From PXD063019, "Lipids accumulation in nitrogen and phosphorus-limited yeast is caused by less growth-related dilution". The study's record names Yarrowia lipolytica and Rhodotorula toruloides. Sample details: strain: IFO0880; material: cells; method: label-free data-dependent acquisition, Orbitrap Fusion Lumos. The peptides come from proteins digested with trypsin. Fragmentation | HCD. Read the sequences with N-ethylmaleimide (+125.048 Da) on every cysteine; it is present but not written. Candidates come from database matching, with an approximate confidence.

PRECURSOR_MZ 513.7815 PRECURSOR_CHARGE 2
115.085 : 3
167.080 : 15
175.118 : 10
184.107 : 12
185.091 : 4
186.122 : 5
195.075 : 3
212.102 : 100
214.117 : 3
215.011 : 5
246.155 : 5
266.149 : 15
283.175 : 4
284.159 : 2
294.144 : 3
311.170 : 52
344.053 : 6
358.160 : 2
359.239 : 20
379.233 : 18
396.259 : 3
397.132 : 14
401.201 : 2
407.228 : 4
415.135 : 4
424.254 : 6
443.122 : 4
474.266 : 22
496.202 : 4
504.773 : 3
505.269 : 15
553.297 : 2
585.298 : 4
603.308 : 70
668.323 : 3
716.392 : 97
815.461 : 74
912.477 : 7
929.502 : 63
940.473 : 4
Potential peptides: {"PNVLEDLAR": "near certain"}
Chemical formula: C44H75N13O15
Calculated mass: 1025.5506 Da
Intensity explained: 86%
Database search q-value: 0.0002
Order taken from the database: none
Ions assigned: y1 (175.12), y2 (246.16), y3 (359.24), y4 (474.27), y5 (603.31), y6 (716.39), y7 (815.46), y8 (929.50), b2 (212.10), b3 (311.17), b4 (424.25), b5 (553.30), b6 (668.32), y5-H2O (585.30), y8-NH3 (912.48), b2-NH3 (195.08), b3-NH3 (294.14), b4-NH3 (407.23), a2 (184.11), a3 (283.18), a4 (396.26), precursor-H2O++ (504.77), precursor-NH3++ (505.27), NV-CO internal (186.12), NV internal (214.12), LED internal (358.16)